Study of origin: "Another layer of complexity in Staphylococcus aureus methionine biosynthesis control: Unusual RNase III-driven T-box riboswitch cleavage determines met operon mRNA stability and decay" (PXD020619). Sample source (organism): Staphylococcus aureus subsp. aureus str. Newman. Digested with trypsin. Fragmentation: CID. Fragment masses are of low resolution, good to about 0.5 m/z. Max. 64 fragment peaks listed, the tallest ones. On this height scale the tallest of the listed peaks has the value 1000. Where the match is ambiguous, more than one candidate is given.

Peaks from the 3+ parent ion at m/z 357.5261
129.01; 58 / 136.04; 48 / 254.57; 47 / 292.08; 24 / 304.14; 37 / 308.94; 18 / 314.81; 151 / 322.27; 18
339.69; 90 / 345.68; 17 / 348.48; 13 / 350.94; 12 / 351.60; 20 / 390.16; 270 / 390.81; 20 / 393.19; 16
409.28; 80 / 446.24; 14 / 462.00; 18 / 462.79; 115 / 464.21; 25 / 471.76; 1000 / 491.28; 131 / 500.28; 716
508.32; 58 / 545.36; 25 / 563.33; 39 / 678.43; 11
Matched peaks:
ion	m/z
y3	409.28
y4	508.32
y6	678.43
y6^2+	339.69
y7^2+	390.16
y8^2+	471.76
y8^3+	314.81
y9^2+	500.28
b2	129.01
b3	292.08
b4	393.19
b5	464.21
b6	563.33
y8-H2O^2+	462.79
b6-H2O	545.36
y4-NH3 or y9-H2O^2+	491.28
parent-H2O^3+	351.60
Imm-Y	136.04
Possible identities:
#1 AGYTAVVSHR[+10.0083]	99%
Theoretical neutral mass: 1069.5544 Da
Organism: Staphylococcus aureus